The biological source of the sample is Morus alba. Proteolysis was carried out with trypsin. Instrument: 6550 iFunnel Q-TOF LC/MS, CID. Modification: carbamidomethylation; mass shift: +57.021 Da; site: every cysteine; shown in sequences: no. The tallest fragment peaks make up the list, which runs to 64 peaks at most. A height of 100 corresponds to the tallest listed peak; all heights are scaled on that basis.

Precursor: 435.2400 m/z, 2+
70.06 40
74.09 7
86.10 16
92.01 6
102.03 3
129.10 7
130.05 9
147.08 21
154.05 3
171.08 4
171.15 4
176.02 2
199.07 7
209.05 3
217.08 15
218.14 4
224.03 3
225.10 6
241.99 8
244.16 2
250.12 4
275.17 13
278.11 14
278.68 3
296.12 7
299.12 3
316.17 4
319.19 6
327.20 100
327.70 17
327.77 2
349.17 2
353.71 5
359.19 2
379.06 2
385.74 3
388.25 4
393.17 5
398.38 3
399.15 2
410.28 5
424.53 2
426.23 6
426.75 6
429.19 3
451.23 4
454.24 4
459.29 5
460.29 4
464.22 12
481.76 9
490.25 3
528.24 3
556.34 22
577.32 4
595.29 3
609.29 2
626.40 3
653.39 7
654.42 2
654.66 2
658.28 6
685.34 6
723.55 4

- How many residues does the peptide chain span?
  Length: 8 residues.

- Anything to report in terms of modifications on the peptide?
  No, none.

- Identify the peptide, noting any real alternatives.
  ESPPALKQ - 0.99

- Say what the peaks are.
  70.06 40 Imm-P
74.09 7 ?
86.10 16 Imm-L/I
92.01 6 ?
102.03 3 ?
129.10 7 ?
130.05 9 y_1-17
147.08 21 y_1
154.05 3 ?
171.08 4 ?
171.15 4 ?
176.02 2 ?
199.07 7 b_2-18
209.05 3 ?
217.08 15 b_2
218.14 4 ?
224.03 3 ?
225.10 6 ?
241.99 8 ?
244.16 2 ?
250.12 4 ?
275.17 13 y_2
278.11 14 ?
278.68 3 y_5^2+
296.12 7 b_3-18
299.12 3 ?
316.17 4 ?
319.19 6 ?
327.20 100 y_6^2+
327.70 17 ?
327.77 2 ?
349.17 2 ?
353.71 5 ?
359.19 2 ?
379.06 2 ?
385.74 3 ?
388.25 4 y_3
393.17 5 b_4-18
398.38 3 ?
399.15 2 ?
410.28 5 int. PALK
424.53 2 ?
426.23 6 prec-18^2+
426.75 6 ?
429.19 3 ?
451.23 4 ?
454.24 4 ?
459.29 5 y_4
460.29 4 ?
464.22 12 b_5-18
481.76 9 ?
490.25 3 ?
528.24 3 ?
556.34 22 y_5
577.32 4 ?
595.29 3 ?
609.29 2 ?
626.40 3 ?
653.39 7 y_6
654.42 2 ?
654.66 2 ?
658.28 6 ?
685.34 6 ?
723.55 4 ?